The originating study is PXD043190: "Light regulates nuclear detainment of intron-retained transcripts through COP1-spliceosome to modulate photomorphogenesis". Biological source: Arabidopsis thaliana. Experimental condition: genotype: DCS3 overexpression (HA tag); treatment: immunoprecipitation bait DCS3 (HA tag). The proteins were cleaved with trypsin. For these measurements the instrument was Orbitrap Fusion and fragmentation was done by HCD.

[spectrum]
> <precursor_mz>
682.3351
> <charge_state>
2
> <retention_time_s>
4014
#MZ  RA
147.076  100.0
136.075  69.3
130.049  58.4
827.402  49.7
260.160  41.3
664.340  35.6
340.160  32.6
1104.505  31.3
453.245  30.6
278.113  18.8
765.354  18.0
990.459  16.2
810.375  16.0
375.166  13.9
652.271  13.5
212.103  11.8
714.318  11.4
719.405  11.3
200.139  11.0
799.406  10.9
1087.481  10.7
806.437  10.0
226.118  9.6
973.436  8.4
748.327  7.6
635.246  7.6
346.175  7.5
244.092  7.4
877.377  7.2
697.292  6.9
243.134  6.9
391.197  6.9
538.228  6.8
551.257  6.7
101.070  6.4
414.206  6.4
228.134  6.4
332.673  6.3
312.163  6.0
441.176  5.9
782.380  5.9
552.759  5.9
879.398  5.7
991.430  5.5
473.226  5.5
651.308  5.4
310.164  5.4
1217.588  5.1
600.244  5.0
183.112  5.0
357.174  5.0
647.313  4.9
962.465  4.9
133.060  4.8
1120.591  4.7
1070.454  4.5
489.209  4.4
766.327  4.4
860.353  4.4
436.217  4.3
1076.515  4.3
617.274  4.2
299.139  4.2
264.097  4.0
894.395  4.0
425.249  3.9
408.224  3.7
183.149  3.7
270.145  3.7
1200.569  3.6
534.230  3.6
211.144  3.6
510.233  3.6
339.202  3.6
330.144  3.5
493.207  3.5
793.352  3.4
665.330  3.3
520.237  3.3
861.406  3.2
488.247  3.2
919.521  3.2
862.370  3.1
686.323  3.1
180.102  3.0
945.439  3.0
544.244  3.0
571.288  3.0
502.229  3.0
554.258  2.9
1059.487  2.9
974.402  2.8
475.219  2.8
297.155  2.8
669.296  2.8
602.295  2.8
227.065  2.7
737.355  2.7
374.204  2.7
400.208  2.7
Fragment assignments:
101.070 → Imm-Q
130.049 → y1-NH3
136.075 → Imm-Y
147.076 → y1
183.149 → a2
200.139 → internal NL-CO
211.144 → b2
212.103 → internal NP
226.118 → internal PQ
228.134 → internal NL
243.134 → y2-NH3
260.160 → y2
278.113 → internal NY
339.202 → b3
340.160 → internal PQN
357.174 → y3-NH3
374.204 → y3
375.166 → internal PNY
391.197 → internal YNL
425.249 → a4
436.217 → b4-NH3
441.176 → internal NYY
453.245 → b4
489.209 → internal NPNY
520.237 → y4-NH3
538.228 → internal PNYY
551.257 → internal PQNPN
554.258 → internal YYNL
647.313 → b6-NH3
652.271 → internal PNYYN
664.340 → b6
714.318 → internal PQNPNY
765.354 → internal PNYYNL
799.406 → a7
810.375 → b7-NH3
827.402 → b7
894.395 → y7-NH3
962.465 → a8
973.436 → b8-NH3
990.459 → b8
1076.515 → a9
1087.481 → b9-NH3
1104.505 → b9
1200.569 → b10-NH3
1217.588 → b10
Best candidate: LPQNPNYYNLQ (0.98)
Modifications: none | Chemical formula: C62H90N16O19 | Calculated mass: 1362.6568 Da | Precursor error: -0.9 ppm | Bonds covered: 8 of 10 | Peptide ends: one end was not made by the enzyme | Order taken from the database: L1-P2, P5-N6